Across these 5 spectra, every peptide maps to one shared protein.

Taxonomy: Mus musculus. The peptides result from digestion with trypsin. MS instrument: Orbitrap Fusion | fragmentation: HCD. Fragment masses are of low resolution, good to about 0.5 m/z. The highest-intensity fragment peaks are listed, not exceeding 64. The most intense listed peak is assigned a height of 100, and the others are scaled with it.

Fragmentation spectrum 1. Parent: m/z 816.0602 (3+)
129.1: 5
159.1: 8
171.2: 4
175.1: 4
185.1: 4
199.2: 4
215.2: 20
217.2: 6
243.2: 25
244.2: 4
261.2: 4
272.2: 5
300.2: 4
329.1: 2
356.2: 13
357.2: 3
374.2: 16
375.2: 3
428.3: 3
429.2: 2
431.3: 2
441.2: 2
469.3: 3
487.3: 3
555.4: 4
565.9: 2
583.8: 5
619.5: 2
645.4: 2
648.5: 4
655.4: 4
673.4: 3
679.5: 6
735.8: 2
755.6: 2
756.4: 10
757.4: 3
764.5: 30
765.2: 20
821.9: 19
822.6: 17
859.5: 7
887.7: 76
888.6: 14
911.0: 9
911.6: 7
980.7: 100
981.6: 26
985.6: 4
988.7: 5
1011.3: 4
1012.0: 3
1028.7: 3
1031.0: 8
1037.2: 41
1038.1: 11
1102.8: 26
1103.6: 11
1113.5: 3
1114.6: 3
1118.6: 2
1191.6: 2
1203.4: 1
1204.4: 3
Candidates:
* ELMLWMDGINLQMDAQERPR (99%)
Fragment assignments: immonium W at 159.1 | y1 at 175.1 | a2 at 215.2 | b2 at 243.2 | y2 at 272.2 | b3-H2O at 356.2 | b3-H2O iso1 at 357.2 | b3 at 374.2 | b3 iso1 at 375.2 | y3 at 428.3 | b4-H2O at 469.3 | b4 at 487.3 | b5-H2O at 655.4 | b5 at 673.4 | y11++ at 679.5 | y6 at 756.4 | y6 iso1 at 757.4 | y13++ at 764.5 | y14++ at 821.9 | y15++ at 887.7 | y16++ at 980.7 | y17++ at 1037.2 | y18++ at 1102.8 | y9-NH3 at 1113.5

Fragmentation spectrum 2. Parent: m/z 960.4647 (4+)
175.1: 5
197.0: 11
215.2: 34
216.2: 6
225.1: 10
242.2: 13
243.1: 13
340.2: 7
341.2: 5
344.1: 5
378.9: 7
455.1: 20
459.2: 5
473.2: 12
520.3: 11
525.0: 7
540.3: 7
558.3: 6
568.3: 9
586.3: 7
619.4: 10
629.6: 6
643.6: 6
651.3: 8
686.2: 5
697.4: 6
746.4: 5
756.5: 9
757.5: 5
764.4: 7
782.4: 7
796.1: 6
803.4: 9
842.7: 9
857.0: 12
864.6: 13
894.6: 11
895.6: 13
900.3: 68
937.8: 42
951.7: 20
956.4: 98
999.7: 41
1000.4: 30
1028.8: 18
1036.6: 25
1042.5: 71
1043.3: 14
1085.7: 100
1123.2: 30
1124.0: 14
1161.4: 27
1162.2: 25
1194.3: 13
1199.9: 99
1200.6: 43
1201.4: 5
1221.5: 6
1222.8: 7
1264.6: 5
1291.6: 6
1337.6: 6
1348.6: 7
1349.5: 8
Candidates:
* ELDDLEQWIQEREVVAASHELGQDYEHVTMLR (99%)
Fragment assignments: y1 at 175.1 | a2 at 215.2 | b2-H2O at 225.1 | b2 at 243.1 | b3-H2O at 340.2 | y6++ at 378.9 | b4-H2O at 455.1 | b4 at 473.2 | y4 at 520.3 | y8++ at 525.0 | a5 at 558.3 | b5-H2O at 568.3 | b5 at 586.3 | y5 at 619.4 | y16+++ at 629.6 | y18+++ at 686.2 | b6-H2O at 697.4 | y6 at 756.5 | y6 iso1 at 757.5 | y13++ at 796.1 | y22+++ at 857.0 | y14++ at 864.6 | y24+++ at 937.8 | p-H2O++++ at 956.4 | y25+++ at 999.7 | y18++ or b26+++ at 1028.8 | y26+++ at 1042.5 | y27+++ at 1085.7 | y28+++ at 1123.2 | y29+++ at 1161.4 | y30+++ at 1199.9 | y10 at 1291.6 | y11 at 1348.6 | y23++ at 1349.5

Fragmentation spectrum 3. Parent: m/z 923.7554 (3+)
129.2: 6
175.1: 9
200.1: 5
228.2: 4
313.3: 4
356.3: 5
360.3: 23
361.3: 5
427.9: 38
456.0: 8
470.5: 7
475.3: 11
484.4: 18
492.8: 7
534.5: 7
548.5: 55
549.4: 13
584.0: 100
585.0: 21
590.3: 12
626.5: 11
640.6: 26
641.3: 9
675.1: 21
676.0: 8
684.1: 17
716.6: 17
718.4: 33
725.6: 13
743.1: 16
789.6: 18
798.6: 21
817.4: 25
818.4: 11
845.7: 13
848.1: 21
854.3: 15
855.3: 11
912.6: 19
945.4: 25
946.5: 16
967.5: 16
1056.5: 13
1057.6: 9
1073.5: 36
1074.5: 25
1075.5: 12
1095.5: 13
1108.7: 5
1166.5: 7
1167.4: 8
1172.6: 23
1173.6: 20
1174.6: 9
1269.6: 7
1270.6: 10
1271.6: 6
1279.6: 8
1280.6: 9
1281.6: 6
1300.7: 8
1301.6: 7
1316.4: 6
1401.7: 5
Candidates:
* HCAYEHDIQALSTQVQQVQDDGQR (90%)
Fragment assignments: y1 at 175.1 | y3 at 360.3 | y3 iso1 at 361.3 | y4 at 475.3 | y5 at 590.3 | y6 at 718.4 | y7 at 817.4 | y7 iso1 at 818.4 | y8 at 945.4 | y8 iso1 at 946.5 | y9-NH3 at 1056.5 | y9-NH3 iso1 at 1057.6 | y9 at 1073.5 | y9 iso1 at 1074.5 | y10 at 1172.6 | y10 iso1 at 1173.6 | y11 at 1300.7 | y11 iso1 at 1301.6 | y12 at 1401.7

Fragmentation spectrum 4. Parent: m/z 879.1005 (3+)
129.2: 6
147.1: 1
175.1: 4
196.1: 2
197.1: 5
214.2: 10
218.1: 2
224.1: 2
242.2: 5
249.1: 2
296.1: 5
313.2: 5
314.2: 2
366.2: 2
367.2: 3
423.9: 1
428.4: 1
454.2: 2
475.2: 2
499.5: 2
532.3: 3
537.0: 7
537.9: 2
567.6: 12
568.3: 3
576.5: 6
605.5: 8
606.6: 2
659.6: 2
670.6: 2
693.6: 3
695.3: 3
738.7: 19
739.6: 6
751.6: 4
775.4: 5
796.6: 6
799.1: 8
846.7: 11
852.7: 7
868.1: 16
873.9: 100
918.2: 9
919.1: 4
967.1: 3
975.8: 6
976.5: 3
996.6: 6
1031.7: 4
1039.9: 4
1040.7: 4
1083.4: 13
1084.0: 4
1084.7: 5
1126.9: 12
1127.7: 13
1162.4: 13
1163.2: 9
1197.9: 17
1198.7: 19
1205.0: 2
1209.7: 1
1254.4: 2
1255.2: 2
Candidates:
* QLAASSQDMIDHEHPESTRLTIR (99%)
Fragment assignments: y1 at 175.1 | a2 at 214.2 | b2 at 242.2 | b3 at 313.2 | y9++ at 537.0 | y10++ at 605.5 | y12++ at 738.7 | y21+++ at 799.1 | y7 at 846.7 | y14++ at 852.7 | y15++ at 918.2 | y17++ at 1039.9 | y18++ at 1083.4 | y19++ at 1126.9 | y20++ at 1162.4 | y21++ at 1197.9

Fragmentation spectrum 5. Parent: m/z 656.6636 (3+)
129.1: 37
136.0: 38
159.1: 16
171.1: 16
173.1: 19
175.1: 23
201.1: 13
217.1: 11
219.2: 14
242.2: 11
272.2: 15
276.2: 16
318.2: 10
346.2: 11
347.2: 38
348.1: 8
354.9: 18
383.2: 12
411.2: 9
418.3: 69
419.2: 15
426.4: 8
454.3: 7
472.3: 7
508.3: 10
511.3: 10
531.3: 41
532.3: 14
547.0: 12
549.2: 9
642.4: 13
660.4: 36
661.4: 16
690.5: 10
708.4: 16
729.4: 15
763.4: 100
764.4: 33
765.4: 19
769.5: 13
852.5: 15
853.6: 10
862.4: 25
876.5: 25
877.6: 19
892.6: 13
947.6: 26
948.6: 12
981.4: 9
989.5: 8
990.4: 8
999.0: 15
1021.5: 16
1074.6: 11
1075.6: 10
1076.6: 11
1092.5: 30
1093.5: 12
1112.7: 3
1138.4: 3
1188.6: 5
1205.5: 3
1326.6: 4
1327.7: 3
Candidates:
* VATLEQSYEALCELAATR (99%)
Fragment assignments: immonium Y at 136.0 | b2 at 171.1 | y1 at 175.1 | b3 at 272.2 | y2 at 276.2 | y3 at 347.2 | y4 at 418.3 | y4 iso1 at 419.2 | b9++ at 511.3 | y5 at 531.3 | y5 iso1 at 532.3 | b10++ at 547.0 | b6 at 642.4 | y6 at 660.4 | y6 iso1 at 661.4 | b7 at 729.4 | y7 at 763.4 | y7 iso1 at 764.4 | y8 at 876.5 | b8 at 892.6 | y9 at 947.6 | y9 iso1 at 948.6 | b9 at 1021.5 | b10-H2O at 1074.6 | y10 at 1076.6 | b10 at 1092.5 | b10 iso1 at 1093.5 | b11-NH3 at 1188.6 | b11 at 1205.5 | y12 at 1326.6 | y12 iso1 at 1327.7

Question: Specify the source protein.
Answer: Spectrin beta chain (Sptbn2, Q68FG2).